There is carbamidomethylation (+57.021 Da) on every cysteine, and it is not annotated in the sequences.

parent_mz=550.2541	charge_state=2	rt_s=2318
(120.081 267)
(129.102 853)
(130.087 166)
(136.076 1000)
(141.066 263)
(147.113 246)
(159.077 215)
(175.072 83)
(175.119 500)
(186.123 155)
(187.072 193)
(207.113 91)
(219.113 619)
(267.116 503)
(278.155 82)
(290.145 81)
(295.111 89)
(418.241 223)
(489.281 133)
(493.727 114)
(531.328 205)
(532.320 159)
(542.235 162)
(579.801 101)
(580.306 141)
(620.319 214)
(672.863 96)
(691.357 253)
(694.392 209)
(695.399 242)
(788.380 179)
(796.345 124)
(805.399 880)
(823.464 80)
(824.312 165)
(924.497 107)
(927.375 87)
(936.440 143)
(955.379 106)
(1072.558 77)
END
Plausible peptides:
1. YMNAMNSLR (0.99)
Mods: none
Elemental formula: C45H74N14O14S2
Calculated monoisotopic mass: 1098.4950 Da
Intensity explained: 41%
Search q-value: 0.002
Neutral mass: 1098.494 Da
Residues the ladder does not order: N6-L8
Explained peaks:
136.076,imm Y
175.119,y1+
267.116,a2+
295.111,b2+
489.281,y4+
620.319,y5+
691.357,y6+
788.380,y7-NH3+
805.399,y7+
936.440,y8+

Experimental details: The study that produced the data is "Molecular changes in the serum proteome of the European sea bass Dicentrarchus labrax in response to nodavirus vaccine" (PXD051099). Sample from Dicentrarchus labrax. Sample conditions: material: blood serum. Protease for the digest: trypsin. Data acquired on Orbitrap Exploris 480.